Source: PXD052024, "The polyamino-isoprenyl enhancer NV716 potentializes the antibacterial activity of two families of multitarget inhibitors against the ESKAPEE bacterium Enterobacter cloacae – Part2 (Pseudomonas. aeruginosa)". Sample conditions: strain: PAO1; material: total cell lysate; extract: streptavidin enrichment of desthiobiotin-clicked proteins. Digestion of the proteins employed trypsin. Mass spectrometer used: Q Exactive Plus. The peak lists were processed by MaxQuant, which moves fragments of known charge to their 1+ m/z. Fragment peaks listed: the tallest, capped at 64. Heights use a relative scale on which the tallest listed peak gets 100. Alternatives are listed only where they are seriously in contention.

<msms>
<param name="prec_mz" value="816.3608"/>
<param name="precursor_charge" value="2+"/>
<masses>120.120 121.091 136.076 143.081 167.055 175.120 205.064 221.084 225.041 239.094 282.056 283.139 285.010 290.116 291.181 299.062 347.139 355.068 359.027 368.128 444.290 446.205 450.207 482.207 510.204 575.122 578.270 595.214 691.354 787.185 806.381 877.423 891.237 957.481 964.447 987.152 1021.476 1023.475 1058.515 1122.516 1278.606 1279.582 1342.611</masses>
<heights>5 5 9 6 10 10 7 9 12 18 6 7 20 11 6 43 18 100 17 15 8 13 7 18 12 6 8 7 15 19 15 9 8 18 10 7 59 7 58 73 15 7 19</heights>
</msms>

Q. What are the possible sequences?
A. {"AAM(ox)GYTGSADIQQM(ox)R": "confident, 99%"}

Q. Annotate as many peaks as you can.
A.
136.076 → Y immonium
143.081 → b2
175.120 → y1
283.139 → b4-CH4SO
290.116 → b3
347.139 → b4
368.128 → int(M(ox)GY)
446.205 → b5-CH4SO
450.207 → y3
482.207 → a5
510.204 → b5
578.270 → y4
691.354 → y5
806.381 → y6
877.423 → y7
964.447 → y8
1021.476 → y9
1058.515 → y10-CH4SO
1122.516 → y10
1278.606 → y12-CH4SO
1342.611 → y12

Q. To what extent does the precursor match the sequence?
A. The calculated value is m/z 816.3612, and the resulting error is -0.5 ppm.

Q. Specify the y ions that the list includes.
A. y1, y3, y4, y5, y6, y7, y8, y9, y10 and y12.

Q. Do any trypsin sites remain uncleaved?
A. The peptide contains none.